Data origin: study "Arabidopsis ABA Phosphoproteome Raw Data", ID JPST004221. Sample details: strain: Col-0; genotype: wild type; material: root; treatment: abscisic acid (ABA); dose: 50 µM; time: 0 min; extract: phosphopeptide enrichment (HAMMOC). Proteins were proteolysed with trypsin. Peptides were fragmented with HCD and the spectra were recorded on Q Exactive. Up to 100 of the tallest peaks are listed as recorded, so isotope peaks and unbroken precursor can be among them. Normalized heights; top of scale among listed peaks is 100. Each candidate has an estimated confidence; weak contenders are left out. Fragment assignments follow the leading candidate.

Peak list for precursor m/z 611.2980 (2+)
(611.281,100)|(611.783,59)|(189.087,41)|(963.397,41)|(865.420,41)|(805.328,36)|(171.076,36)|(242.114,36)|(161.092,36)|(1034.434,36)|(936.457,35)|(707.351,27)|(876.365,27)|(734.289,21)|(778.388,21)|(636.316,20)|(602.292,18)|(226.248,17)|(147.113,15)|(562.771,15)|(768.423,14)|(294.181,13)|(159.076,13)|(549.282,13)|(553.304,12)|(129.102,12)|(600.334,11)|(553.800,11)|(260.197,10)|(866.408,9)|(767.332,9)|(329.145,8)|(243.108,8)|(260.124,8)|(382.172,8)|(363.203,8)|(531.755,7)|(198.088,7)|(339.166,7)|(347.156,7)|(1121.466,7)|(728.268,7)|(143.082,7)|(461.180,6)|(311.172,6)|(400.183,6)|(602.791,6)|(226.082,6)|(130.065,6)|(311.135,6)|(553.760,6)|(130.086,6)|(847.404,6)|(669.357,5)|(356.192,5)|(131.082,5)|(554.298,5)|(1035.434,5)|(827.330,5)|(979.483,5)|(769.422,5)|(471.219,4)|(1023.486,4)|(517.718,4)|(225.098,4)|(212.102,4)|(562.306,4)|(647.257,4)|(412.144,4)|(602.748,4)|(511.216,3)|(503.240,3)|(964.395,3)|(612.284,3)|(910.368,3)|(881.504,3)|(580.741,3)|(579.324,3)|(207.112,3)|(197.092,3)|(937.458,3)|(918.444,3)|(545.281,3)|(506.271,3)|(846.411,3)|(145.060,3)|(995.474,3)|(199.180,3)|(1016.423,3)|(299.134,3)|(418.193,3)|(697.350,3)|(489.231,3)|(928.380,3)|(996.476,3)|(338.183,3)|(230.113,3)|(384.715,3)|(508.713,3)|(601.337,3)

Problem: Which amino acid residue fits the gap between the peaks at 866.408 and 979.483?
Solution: A gap of 113.075 fits leucine or isoleucine (L/I), residue mass 113.084.

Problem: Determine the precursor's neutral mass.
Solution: It is 1220.581 Da, since (m/z − 1.00728) × 2 gives that value.

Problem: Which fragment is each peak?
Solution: y1 at 147.113 | y2 at 260.197 | y5 at 600.334 | y6 at 767.332 | y7 at 866.408 | y8 at 979.483 | b2 at 243.108 | b3 at 356.192 | y1-H2O at 129.102 | y1-NH3 at 130.086 | y6-H3PO4 at 669.357 | y7-H3PO4 at 768.423 | y7-H3PO4^2 at 384.715 | y8-H3PO4 at 881.504 | b2-H2O at 225.098 | b2-NH3 at 226.082 | b3-H2O at 338.183 | b3-NH3 at 339.166 | precursor-H3PO4^2 at 562.306 | precursor-H2O^2 at 602.292 | y5 isotope at 601.337 | precursor-H2O^2 isotope at 602.791 | y7-H3PO4 isotope at 769.422

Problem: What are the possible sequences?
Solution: QNIVS(ph)PQDLK 0.99

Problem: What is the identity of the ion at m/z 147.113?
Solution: Identity of m/z 147.113: y1 - the last residue (K), charge 1+.

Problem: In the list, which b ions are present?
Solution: b2 and b3.

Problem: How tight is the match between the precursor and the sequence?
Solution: The m/z should be 611.2974 in theory, so the error is +1.0 ppm.